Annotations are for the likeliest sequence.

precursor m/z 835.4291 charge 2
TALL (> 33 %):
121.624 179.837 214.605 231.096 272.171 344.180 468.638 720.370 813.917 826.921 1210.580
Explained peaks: y2 +PR (272.171); y12²⁺ (720.370); b2 +TE (231.096); b3 +L (344.180); y10-NH3 (1210.580); parent-NH3²⁺ (826.921)
Match: TELVENLEEGQRPR (about even)
Precursor neutral mass: 1668.844 Da

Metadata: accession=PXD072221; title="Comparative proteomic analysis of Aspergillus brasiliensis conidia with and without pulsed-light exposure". The specimen is from Aspergillus brasiliensis CBS 101740. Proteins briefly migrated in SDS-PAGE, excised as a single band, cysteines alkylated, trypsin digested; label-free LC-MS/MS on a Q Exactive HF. Peptides were generated by digestion with trypsin. Analysis was carried out on Q Exactive HF.